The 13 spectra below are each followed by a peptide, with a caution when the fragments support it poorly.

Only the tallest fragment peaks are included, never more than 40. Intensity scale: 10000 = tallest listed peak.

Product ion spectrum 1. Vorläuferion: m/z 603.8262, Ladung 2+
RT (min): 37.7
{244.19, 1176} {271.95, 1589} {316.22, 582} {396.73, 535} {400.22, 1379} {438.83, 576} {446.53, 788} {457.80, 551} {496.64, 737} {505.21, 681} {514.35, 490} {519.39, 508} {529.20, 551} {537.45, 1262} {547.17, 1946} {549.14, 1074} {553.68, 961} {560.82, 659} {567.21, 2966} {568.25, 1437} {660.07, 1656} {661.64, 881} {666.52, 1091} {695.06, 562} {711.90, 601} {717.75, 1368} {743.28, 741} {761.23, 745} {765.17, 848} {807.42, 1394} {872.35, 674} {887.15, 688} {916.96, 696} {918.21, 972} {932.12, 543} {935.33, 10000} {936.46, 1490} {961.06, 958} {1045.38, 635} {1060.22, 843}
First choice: [Carbamidomethyl]-TIQM[Oxidation]LTEAVK (tentative, 60%)
Measured neutral mass: 1205.638 Da
Identified fragments:
{244.19, 1176} [a2] {271.95, 1589} [b2] {316.22, 582} [?] {396.73, 535} [?] {400.22, 1379} [b3] {438.83, 576} [?] {446.53, 788} [?] {457.80, 551} [?] {496.64, 737} [?] {505.21, 681} [?] {514.35, 490} [?] {519.39, 508} [?] {529.20, 551} [?] {537.45, 1262} [?] {547.17, 1946} [y5 or b4] {549.14, 1074} [?] {553.68, 961} [?] {560.82, 659} [?] {567.21, 2966} [?] {568.25, 1437} [?] {660.07, 1656} [b5 or y6] {661.64, 881} [?] {666.52, 1091} [?] {695.06, 562} [?] {711.90, 601} [?] {717.75, 1368} [?] {743.28, 741} [b6-H2O] {761.23, 745} [b6] {765.17, 848} [?] {807.42, 1394} [y7] {872.35, 674} [b7-H2O] {887.15, 688} [?] {916.96, 696} [?] {918.21, 972} [y8-NH3] {932.12, 543} [?] {935.33, 10000} [y8] {936.46, 1490} [y8 isotope] {961.06, 958} [?] {1045.38, 635} [?] {1060.22, 843} [b9]

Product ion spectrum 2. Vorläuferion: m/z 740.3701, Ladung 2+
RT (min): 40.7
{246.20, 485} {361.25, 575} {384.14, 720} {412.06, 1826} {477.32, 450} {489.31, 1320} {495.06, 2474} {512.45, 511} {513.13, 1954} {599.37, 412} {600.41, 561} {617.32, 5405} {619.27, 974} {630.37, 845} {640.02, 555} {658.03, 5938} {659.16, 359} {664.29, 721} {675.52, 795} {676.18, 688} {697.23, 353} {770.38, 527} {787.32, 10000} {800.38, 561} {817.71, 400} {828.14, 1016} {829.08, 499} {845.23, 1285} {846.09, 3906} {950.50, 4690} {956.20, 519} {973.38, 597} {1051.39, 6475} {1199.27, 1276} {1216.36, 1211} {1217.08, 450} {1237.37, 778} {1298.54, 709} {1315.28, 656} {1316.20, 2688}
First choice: [Carbamidomethyl]-QGWTYGIQQDVK (tentative, 40%)
Measured neutral mass: 1478.726 Da
Identified fragments:
{246.20, 485} [y2] {361.25, 575} [y3] {384.14, 720} [?] {412.06, 1826} [b3-NH3] {477.32, 450} [?] {489.31, 1320} [y4] {495.06, 2474} [?] {512.45, 511} [?] {513.13, 1954} [b4-NH3] {599.37, 412} [y5-H2O] {600.41, 561} [y5-NH3] {617.32, 5405} [y5] {619.27, 974} [y10^2] {630.37, 845} [?] {640.02, 555} [?] {658.03, 5938} [?] {659.16, 359} [?] {664.29, 721} [?] {675.52, 795} [?] {676.18, 688} [b5-NH3] {697.23, 353} [?] {770.38, 527} [y7-NH3] {787.32, 10000} [y7] {800.38, 561} [?] {817.71, 400} [?] {828.14, 1016} [?] {829.08, 499} [?] {845.23, 1285} [b7-H2O] {846.09, 3906} [?] {950.50, 4690} [y8] {956.20, 519} [?] {973.38, 597} [b8-H2O] {1051.39, 6475} [y9] {1199.27, 1276} [?] {1216.36, 1211} [b10-H2O] {1217.08, 450} [?] {1237.37, 778} [y10] {1298.54, 709} [?] {1315.28, 656} [?] {1316.20, 2688} [?]

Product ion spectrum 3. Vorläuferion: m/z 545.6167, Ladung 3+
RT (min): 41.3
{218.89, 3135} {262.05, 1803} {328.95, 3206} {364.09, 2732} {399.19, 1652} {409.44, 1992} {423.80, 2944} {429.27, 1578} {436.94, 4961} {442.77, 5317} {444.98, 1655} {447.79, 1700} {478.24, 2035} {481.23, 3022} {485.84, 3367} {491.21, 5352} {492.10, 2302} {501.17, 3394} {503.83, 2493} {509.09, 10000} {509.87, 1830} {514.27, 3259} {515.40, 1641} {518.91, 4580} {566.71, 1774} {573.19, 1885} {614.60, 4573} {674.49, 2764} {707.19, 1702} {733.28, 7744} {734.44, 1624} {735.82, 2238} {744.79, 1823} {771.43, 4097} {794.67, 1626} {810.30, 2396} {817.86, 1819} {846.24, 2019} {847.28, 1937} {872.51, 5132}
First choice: [Carbamidomethyl]-GFKDLDLDTPSIEK (fair, 65%)
Measured neutral mass: 1633.828 Da
Identified fragments:
{218.89, 3135} [?] {262.05, 1803} [b2] {328.95, 3206} [?] {364.09, 2732} [?] {399.19, 1652} [?] {409.44, 1992} [?] {423.80, 2944} [b7^2] {429.27, 1578} [?] {436.94, 4961} [?] {442.77, 5317} [?] {444.98, 1655} [?] {447.79, 1700} [?] {478.24, 2035} [?] {481.23, 3022} [b8^2] {485.84, 3367} [?] {491.21, 5352} [?] {492.10, 2302} [?] {501.17, 3394} [?] {503.83, 2493} [?] {509.09, 10000} [y9^2] {509.87, 1830} [?] {514.27, 3259} [?] {515.40, 1641} [?] {518.91, 4580} [?] {566.71, 1774} [?] {573.19, 1885} [y5] {614.60, 4573} [?] {674.49, 2764} [y6] {707.19, 1702} [?] {733.28, 7744} [b6] {734.44, 1624} [b6 isotope] {735.82, 2238} [b13-H2O^2] {744.79, 1823} [b13^2] {771.43, 4097} [?] {794.67, 1626} [?] {810.30, 2396} [?] {817.86, 1819} [?] {846.24, 2019} [b7] {847.28, 1937} [?] {872.51, 5132} [?]

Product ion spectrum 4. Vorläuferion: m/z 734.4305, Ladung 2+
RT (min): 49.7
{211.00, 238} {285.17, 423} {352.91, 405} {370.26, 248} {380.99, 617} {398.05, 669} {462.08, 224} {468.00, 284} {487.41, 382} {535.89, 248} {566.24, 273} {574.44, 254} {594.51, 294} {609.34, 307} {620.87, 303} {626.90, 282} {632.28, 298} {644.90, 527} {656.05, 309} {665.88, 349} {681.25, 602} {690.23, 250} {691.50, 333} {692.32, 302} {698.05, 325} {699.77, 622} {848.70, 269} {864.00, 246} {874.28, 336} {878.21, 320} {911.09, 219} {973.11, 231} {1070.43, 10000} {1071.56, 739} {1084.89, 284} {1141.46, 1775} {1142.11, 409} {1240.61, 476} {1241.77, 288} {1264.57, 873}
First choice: LNVAPVSD[Carbamidomethyl]IIEIK (speculative, 35%) or LNVAPVSDIIE[Carbamidomethyl]IK (speculative, 30%) or LNVAPVSDIIEIK[Carbamidomethyl] (speculative, 10%)
Measured neutral mass: 1466.846 Da
Identified fragments under the best match:
{211.00, 238} [b2-NH3] {285.17, 423} [?] {352.91, 405} [?] {370.26, 248} [?] {380.99, 617} [b4-NH3] {398.05, 669} [b4] {462.08, 224} [?] {468.00, 284} [?] {487.41, 382} [?] {535.89, 248} [y9^2] {566.24, 273} [a6] {574.44, 254} [?] {594.51, 294} [?] {609.34, 307} [?] {620.87, 303} [y11^2] {626.90, 282} [?] {632.28, 298} [?] {644.90, 527} [?] {656.05, 309} [?] {665.88, 349} [?] {681.25, 602} [b7] {690.23, 250} [?] {691.50, 333} [?] {692.32, 302} [?] {698.05, 325} [?] {699.77, 622} [?] {848.70, 269} [?] {864.00, 246} [?] {874.28, 336} [y7] {878.21, 320} [?] {911.09, 219} [?] {973.11, 231} [?] {1070.43, 10000} [y9] {1071.56, 739} [y9 isotope] {1084.89, 284} [?] {1141.46, 1775} [y10] {1142.11, 409} [?] {1240.61, 476} [y11] {1241.77, 288} [y11 isotope] {1264.57, 873} [?]

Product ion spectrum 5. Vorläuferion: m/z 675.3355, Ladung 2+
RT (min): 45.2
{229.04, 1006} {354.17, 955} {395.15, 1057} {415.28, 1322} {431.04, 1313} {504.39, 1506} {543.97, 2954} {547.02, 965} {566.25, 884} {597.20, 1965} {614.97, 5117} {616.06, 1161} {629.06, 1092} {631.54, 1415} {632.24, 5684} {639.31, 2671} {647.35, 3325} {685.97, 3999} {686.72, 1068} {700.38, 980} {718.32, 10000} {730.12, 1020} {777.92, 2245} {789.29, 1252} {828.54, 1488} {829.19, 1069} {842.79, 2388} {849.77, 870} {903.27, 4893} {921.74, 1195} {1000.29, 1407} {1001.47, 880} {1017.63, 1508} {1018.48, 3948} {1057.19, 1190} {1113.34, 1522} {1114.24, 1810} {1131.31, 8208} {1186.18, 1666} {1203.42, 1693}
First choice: none found
Measured neutral mass: 1348.656 Da

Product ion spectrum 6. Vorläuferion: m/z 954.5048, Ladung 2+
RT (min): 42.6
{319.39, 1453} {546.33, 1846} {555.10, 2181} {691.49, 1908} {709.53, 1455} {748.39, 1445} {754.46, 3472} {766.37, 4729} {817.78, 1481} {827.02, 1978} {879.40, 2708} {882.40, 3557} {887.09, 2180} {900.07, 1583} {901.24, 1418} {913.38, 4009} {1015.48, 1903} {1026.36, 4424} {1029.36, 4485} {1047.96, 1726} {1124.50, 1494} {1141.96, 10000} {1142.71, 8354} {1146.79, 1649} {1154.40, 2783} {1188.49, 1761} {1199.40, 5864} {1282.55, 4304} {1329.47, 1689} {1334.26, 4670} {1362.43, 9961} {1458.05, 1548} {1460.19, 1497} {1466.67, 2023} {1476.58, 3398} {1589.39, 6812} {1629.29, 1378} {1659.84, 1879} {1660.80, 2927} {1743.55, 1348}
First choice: [Carbamidomethyl]-VVGELAQQM[Oxidation]IGYNLATK (fair, 75%)
Measured neutral mass: 1906.995 Da
Identified fragments:
{319.39, 1453} [y3] {546.33, 1846} [y5] {555.10, 2181} [b5] {691.49, 1908} [?] {709.53, 1455} [y6] {748.39, 1445} [y7-H2O] {754.46, 3472} [b7] {766.37, 4729} [y7] {817.78, 1481} [y15-H2O^2] {827.02, 1978} [y15^2] {879.40, 2708} [y8] {882.40, 3557} [b8] {887.09, 2180} [?] {900.07, 1583} [?] {901.24, 1418} [?] {913.38, 4009} [?] {1015.48, 1903} [?] {1026.36, 4424} [y9] {1029.36, 4485} [b9] {1047.96, 1726} [?] {1124.50, 1494} [b10-H2O] {1141.96, 10000} [?] {1142.71, 8354} [?] {1146.79, 1649} [?] {1154.40, 2783} [y10] {1188.49, 1761} [?] {1199.40, 5864} [b11] {1282.55, 4304} [y11] {1329.47, 1689} [?] {1334.26, 4670} [?] {1362.43, 9961} [b12] {1458.05, 1548} [?] {1460.19, 1497} [?] {1466.67, 2023} [y13] {1476.58, 3398} [b13] {1589.39, 6812} [?] {1629.29, 1378} [?] {1659.84, 1879} [?] {1660.80, 2927} [b15] {1743.55, 1348} [?]

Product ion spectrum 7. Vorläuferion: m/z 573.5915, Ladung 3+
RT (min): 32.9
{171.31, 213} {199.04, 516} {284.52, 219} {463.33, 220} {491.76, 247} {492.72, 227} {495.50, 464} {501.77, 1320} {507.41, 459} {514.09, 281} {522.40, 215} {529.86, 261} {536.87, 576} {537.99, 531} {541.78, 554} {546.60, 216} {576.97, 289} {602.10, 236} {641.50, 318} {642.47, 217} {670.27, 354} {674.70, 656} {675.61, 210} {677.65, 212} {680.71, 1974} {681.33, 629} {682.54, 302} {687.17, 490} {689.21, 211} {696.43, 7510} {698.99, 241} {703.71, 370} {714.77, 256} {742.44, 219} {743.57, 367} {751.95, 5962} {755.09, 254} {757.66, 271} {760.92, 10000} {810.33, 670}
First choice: VVEPDM[Oxidation]SAGFC[Propionamide]PDHK (speculative, 35%)
Measured neutral mass: 1717.753 Da
Identified fragments:
{171.31, 213} [?] {199.04, 516} [b2] {284.52, 219} [?] {463.33, 220} [?] {491.76, 247} [?] {492.72, 227} [?] {495.50, 464} [?] {501.77, 1320} [y13-H2O^3] {507.41, 459} [?] {514.09, 281} [?] {522.40, 215} [?] {529.86, 261} [?] {536.87, 576} [?] {537.99, 531} [?] {541.78, 554} [?] {546.60, 216} [?] {576.97, 289} [?] {602.10, 236} [?] {641.50, 318} [?] {642.47, 217} [?] {670.27, 354} [y5] {674.70, 656} [?] {675.61, 210} [?] {677.65, 212} [?] {680.71, 1974} [?] {681.33, 629} [?] {682.54, 302} [?] {687.17, 490} [?] {689.21, 211} [?] {696.43, 7510} [y12^2] {698.99, 241} [?] {703.71, 370} [?] {714.77, 256} [?] {742.44, 219} [?] {743.57, 367} [?] {751.95, 5962} [y13-H2O^2] {755.09, 254} [?] {757.66, 271} [?] {760.92, 10000} [y13^2] {810.33, 670} [y14^2]

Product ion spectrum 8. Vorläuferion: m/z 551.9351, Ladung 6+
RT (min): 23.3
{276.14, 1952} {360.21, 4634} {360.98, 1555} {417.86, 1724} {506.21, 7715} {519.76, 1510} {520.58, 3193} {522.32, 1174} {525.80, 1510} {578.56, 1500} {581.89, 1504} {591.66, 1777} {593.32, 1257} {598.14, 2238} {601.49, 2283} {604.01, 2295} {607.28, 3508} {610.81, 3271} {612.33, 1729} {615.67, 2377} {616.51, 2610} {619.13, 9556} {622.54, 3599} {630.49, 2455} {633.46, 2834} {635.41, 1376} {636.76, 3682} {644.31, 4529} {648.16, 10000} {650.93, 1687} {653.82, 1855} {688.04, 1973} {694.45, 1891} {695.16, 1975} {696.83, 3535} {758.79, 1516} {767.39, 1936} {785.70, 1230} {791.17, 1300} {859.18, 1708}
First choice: no confident match
Measured neutral mass: 3305.567 Da

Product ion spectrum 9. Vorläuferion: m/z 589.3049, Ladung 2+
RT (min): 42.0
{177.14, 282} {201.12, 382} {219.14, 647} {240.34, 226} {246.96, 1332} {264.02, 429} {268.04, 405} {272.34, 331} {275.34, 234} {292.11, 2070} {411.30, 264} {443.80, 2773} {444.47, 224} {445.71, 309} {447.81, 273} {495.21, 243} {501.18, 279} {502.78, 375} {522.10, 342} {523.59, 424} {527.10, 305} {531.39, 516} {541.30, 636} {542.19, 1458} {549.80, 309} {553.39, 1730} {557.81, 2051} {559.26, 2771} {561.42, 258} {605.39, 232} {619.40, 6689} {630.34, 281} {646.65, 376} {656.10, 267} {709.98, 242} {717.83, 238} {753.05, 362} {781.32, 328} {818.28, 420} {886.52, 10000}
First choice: [Carbamidomethyl]-FSPGIPSYPR (tentative, 60%)
Measured neutral mass: 1176.595 Da
Identified fragments:
{177.14, 282} [a1] {201.12, 382} [?] {219.14, 647} [?] {240.34, 226} [?] {246.96, 1332} [?] {264.02, 429} [a2] {268.04, 405} [?] {272.34, 331} [y2] {275.34, 234} [?] {292.11, 2070} [b2] {411.30, 264} [?] {443.80, 2773} [y8^2] {444.47, 224} [?] {445.71, 309} [?] {447.81, 273} [?] {495.21, 243} [?] {501.18, 279} [?] {502.78, 375} [?] {522.10, 342} [y4] {523.59, 424} [?] {527.10, 305} [?] {531.39, 516} [?] {541.30, 636} [b5-H2O] {542.19, 1458} [?] {549.80, 309} [?] {553.39, 1730} [?] {557.81, 2051} [?] {559.26, 2771} [b5] {561.42, 258} [?] {605.39, 232} [?] {619.40, 6689} [y5] {630.34, 281} [?] {646.65, 376} [?] {656.10, 267} [?] {709.98, 242} [?] {717.83, 238} [?] {753.05, 362} [?] {781.32, 328} [?] {818.28, 420} [?] {886.52, 10000} [y8]

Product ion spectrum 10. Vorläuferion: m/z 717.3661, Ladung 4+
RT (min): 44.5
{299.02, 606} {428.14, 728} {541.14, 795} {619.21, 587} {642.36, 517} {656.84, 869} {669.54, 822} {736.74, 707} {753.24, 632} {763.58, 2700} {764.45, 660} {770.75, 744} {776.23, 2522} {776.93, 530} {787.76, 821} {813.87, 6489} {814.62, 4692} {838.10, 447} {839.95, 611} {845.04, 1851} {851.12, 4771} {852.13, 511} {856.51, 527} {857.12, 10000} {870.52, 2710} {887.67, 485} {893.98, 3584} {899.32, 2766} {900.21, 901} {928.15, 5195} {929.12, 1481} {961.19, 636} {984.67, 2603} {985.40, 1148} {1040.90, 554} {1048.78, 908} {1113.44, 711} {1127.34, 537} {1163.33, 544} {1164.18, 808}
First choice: [Carbamidomethyl]-IQEITEQLDITTSEYEKEKLNER (fair, 70%)
Measured neutral mass: 2865.435 Da
Identified fragments:
{299.02, 606} [b2] {428.14, 728} [b3] {541.14, 795} [b4] {619.21, 587} [y15^3] {642.36, 517} [?] {656.84, 869} [y16^3] {669.54, 822} [y10^2] {736.74, 707} [?] {753.24, 632} [b6-H2O] {763.58, 2700} [y12^2] {764.45, 660} [?] {770.75, 744} [?] {776.23, 2522} [y19^3] {776.93, 530} [?] {787.76, 821} [?] {813.87, 6489} [y13^2 or y20^3] {814.62, 4692} [?] {838.10, 447} [?] {839.95, 611} [?] {845.04, 1851} [?] {851.12, 4771} [?] {852.13, 511} [?] {856.51, 527} [?] {857.12, 10000} [y21^3] {870.52, 2710} [y14^2] {887.67, 485} [?] {893.98, 3584} [?] {899.32, 2766} [b7] {900.21, 901} [b7 isotope] {928.15, 5195} [y15^2] {929.12, 1481} [?] {961.19, 636} [?] {984.67, 2603} [y16^2] {985.40, 1148} [?] {1040.90, 554} [?] {1048.78, 908} [y17^2] {1113.44, 711} [?] {1127.34, 537} [b9] {1163.33, 544} [y19^2] {1164.18, 808} [?]

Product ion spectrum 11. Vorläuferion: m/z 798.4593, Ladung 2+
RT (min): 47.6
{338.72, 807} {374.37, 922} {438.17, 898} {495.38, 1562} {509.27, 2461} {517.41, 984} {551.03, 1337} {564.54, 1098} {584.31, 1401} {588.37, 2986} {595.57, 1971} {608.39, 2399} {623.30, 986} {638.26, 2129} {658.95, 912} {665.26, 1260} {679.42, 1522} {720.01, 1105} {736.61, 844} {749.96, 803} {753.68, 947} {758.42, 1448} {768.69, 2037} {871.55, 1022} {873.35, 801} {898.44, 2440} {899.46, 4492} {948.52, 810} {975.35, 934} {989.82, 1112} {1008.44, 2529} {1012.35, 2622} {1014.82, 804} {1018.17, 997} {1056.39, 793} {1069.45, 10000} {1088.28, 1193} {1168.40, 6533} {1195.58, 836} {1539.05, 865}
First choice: LGASVVGIDPVAE[Methyl]NIK (tentative, 40%)
Measured neutral mass: 1594.904 Da
Identified fragments:
{338.72, 807} [?] {374.37, 922} [y3] {438.17, 898} [?] {495.38, 1562} [?] {509.27, 2461} [b6-H2O] {517.41, 984} [y4] {551.03, 1337} [?] {564.54, 1098} [?] {584.31, 1401} [b7] {588.37, 2986} [y5] {595.57, 1971} [?] {608.39, 2399} [?] {623.30, 986} [?] {638.26, 2129} [?] {658.95, 912} [?] {665.26, 1260} [?] {679.42, 1522} [b8-H2O] {720.01, 1105} [?] {736.61, 844} [?] {749.96, 803} [?] {753.68, 947} [?] {758.42, 1448} [?] {768.69, 2037} [?] {871.55, 1022} [?] {873.35, 801} [?] {898.44, 2440} [?] {899.46, 4492} [y8] {948.52, 810} [?] {975.35, 934} [?] {989.82, 1112} [?] {1008.44, 2529} [b11] {1012.35, 2622} [y9] {1014.82, 804} [?] {1018.17, 997} [?] {1056.39, 793} [?] {1069.45, 10000} [y10] {1088.28, 1193} [?] {1168.40, 6533} [y11] {1195.58, 836} [?] {1539.05, 865} [?]

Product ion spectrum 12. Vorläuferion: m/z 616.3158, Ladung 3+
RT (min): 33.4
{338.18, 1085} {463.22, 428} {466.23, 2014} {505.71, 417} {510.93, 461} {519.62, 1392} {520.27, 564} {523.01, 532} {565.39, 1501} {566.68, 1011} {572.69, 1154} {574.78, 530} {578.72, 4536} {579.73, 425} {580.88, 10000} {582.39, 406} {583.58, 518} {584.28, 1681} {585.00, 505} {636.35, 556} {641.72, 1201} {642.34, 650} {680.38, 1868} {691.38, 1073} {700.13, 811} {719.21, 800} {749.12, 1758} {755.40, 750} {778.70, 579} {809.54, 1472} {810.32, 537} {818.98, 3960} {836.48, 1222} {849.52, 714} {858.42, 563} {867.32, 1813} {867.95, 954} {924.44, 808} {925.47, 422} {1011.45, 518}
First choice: none found
Measured neutral mass: 1845.926 Da

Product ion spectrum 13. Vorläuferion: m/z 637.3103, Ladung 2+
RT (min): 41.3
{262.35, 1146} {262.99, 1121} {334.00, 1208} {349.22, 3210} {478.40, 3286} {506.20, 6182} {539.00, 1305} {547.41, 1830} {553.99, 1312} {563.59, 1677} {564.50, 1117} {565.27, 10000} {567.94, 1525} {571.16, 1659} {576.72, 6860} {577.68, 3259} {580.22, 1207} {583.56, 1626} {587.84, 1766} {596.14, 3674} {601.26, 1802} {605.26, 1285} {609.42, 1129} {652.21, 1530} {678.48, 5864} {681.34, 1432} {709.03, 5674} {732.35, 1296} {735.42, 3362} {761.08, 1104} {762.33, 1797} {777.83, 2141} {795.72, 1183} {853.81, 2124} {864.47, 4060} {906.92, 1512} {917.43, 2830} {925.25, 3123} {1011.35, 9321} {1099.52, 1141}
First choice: VYFE[Carbamidomethyl]ISESSR (fair, 75%)
Measured neutral mass: 1272.606 Da
Identified fragments:
{262.35, 1146} [y2] {262.99, 1121} [b2] {334.00, 1208} [?] {349.22, 3210} [y3] {478.40, 3286} [y4] {506.20, 6182} [y8^2] {539.00, 1305} [?] {547.41, 1830} [?] {553.99, 1312} [?] {563.59, 1677} [?] {564.50, 1117} [?] {565.27, 10000} [y5] {567.94, 1525} [?] {571.16, 1659} [?] {576.72, 6860} [?] {577.68, 3259} [?] {580.22, 1207} [?] {583.56, 1626} [?] {587.84, 1766} [y9^2] {596.14, 3674} [b4] {601.26, 1802} [?] {605.26, 1285} [?] {609.42, 1129} [?] {652.21, 1530} [?] {678.48, 5864} [y6] {681.34, 1432} [a5] {709.03, 5674} [?] {732.35, 1296} [?] {735.42, 3362} [?] {761.08, 1104} [?] {762.33, 1797} [?] {777.83, 2141} [?] {795.72, 1183} [?] {853.81, 2124} [?] {864.47, 4060} [y7] {906.92, 1512} [?] {917.43, 2830} [?] {925.25, 3123} [b7] {1011.35, 9321} [y8] {1099.52, 1141} [b9]

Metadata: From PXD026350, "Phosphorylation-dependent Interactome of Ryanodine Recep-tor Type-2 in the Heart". The analysed material came from Mus musculus. Sample details: material: heart ventricle lysate. Digestion was done with trypsin. Data were collected with CID fragmentation on LTQ Orbitrap Discovery. Expect fragment mass errors of up to 0.5 m/z.